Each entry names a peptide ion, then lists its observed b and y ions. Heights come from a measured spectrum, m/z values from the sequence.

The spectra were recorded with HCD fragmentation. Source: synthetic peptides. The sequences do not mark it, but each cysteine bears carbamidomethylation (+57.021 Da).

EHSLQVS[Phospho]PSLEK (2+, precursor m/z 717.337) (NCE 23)
mz[147.113] = 18 <y1>; mz[267.109] = 100 <b2>; mz[276.155] = 24 <y2>; mz[354.141] = 23 <b3>; mz[389.239] = 7 <y3>; mz[467.225] = 16 <b4>
mz[573.324] = 84 <y5>; mz[595.283] = 29 <b5>; mz[652.816] = 26 <y11++>; mz[694.352] = 40 <b6>; mz[740.323] = 62 <y6>; mz[839.391] = 41 <y7>
mz[967.450] = 9 <y8>; mz[1080.534] = 27 <y9>; mz[1158.519] = 8 <b10>; mz[1167.566] = 88 <y10>; mz[1287.562] = 14 <b11>

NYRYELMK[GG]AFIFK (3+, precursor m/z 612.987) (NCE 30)
mz[147.113] = 39 <y1>; mz[294.181] = 71 <y2>; mz[363.664] = 11 <b5++>; mz[407.265] = 27 <y3>; mz[420.206] = 8 <b6++>; mz[434.258] = 20 <y6++>
mz[499.778] = 27 <y7++>; mz[554.334] = 42 <y4>; mz[556.320] = 14 <y8++>; mz[597.278] = 10 <b4>; mz[606.795] = 15 <b8++>; mz[625.371] = 98 <y5>
mz[642.314] = 5 <b9++>; mz[715.848] = 5 <b10++>; mz[726.321] = 82 <b5>; mz[772.390] = 7 <b11++>; mz[780.424] = 30 <y11++>; mz[839.405] = 100 <b6>
mz[845.924] = 5 <b12++>; mz[861.955] = 48 <y12++>; mz[867.509] = 65 <y6>; mz[970.445] = 69 <b7>; mz[998.549] = 35 <y7>; mz[1111.633] = 5 <y8>

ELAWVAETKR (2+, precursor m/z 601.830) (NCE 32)
mz[175.119] = 21 <y1>; mz[243.134] = 26 <b2>; mz[303.214] = 2 <y2>; mz[314.171] = 21 <b3>; mz[352.208] = 5 <y6++>; mz[404.262] = 11 <y3>
mz[445.248] = 11 <y7++>; mz[480.767] = 13 <y8++>; mz[500.250] = 7 <b4>; mz[533.304] = 14 <y4>; mz[537.309] = 4 <y9++>; mz[599.319] = 2 <b5>
mz[604.341] = 100 <y5>; mz[703.410] = 95 <y6>; mz[889.489] = 50 <y7>; mz[960.526] = 43 <y8>

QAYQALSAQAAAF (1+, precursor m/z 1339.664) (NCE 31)
mz[200.103] = 41 <b2>; mz[363.166] = 100 <b3>; mz[491.225] = 19 <b4>; mz[562.262] = 61 <b5>; mz[675.346] = 33 <b6>; mz[833.415] = 22 <b8>
mz[1032.511] = 19 <b10>; mz[1103.548] = 13 <b11>

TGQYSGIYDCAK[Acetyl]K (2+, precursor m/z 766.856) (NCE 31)
mz[147.113] = 16 <y1>; mz[159.076] = 23 <b2>; mz[287.135] = 77 <b3>; mz[317.218] = 42 <y2>; mz[388.255] = 20 <y3>; mz[450.198] = 16 <b4>
mz[548.286] = 34 <y4>; mz[594.252] = 5 <b6>; mz[663.313] = 40 <y5>; mz[826.376] = 87 <y6>; mz[939.460] = 22 <y7>; mz[996.482] = 76 <y8>
mz[1083.514] = 100 <y9>; mz[1246.577] = 59 <y10>